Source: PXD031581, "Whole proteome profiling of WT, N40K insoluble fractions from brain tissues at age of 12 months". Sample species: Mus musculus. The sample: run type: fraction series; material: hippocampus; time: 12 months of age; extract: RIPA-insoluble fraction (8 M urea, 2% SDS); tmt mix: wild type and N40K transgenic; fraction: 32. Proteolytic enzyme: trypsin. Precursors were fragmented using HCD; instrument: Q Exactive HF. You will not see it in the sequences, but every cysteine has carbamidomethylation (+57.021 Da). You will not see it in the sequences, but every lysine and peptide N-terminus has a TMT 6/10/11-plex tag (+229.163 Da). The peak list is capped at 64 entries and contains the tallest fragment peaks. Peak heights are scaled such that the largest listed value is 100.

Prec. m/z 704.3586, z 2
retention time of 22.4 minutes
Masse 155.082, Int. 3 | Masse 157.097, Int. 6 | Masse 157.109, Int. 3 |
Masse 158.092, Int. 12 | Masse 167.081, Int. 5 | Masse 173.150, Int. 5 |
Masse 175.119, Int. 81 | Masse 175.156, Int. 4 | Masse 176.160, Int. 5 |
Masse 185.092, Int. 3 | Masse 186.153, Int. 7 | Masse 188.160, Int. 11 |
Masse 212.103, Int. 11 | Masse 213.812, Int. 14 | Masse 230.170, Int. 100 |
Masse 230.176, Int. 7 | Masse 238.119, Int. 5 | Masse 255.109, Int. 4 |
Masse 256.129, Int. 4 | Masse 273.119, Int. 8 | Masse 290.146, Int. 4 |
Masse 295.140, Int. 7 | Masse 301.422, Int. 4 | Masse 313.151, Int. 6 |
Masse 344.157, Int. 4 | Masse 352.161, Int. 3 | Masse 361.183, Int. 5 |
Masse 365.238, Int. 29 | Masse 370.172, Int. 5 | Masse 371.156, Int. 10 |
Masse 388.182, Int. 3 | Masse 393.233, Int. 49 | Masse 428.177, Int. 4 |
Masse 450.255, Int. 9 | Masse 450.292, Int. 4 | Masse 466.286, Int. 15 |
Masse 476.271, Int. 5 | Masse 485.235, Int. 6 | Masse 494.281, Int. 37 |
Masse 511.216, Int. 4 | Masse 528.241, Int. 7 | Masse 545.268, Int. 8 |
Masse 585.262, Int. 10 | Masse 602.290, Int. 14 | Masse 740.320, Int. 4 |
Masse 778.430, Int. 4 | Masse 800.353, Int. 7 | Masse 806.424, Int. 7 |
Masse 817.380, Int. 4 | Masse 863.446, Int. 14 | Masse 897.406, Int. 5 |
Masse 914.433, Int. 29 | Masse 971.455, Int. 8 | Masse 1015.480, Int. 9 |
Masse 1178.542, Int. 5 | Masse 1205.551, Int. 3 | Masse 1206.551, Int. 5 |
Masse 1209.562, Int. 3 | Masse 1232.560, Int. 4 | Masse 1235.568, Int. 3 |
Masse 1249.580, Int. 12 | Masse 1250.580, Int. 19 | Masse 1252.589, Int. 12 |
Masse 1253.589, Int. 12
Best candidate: YTPNTGPSADR
Estimated probability: 0.99
Could also be: nothing close
Calculated monoisotopic mass: 1406.6993 Da
Mass error: +2.4 ppm
Cleavages seen: 8 of 10
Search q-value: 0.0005
Protein: MAM domain-containing glycosylphosphatidylinositol anchor protein 2 (Mdga2, P60755)
Location: 773-783
Organism: Mus musculus
Observed mass: 1406.703 Da
What each peak is: 175.119 (y1) | 290.146 (y2) | 361.183 (y3) | 545.268 (y5) | 602.290 (y6) | 817.380 (y8) | 914.433 (y9) | 1015.480 (y10) | 393.233 (b1) | 494.281 (b2) | 806.424 (b5) | 863.446 (b6) | 157.109 (y1-H2O) | 158.092 (y1-NH3) | 273.119 (y2-NH3) | 344.157 (y3-NH3) | 528.241 (y5-NH3) | 585.262 (y6-NH3) | 800.353 (y8-NH3) | 897.406 (y9-NH3) | 476.271 (b2-H2O) | 365.238 (a1) | 466.286 (a2) | 778.430 (a5) | 155.082 (int. GP) | 157.097 (int. PS-CO) | 167.081 (int. PS-H2O) | 185.092 (int. PS) | 212.103 (int. PN) | 238.119 (int. TGP-H2O) | 256.129 (int. TGP) | 295.140 (int. TPN-H2O) | 313.151 (int. TPN) | 370.172 (int. PNTG) | 371.156 (int. PSAD) | 230.170 (cleaved tag)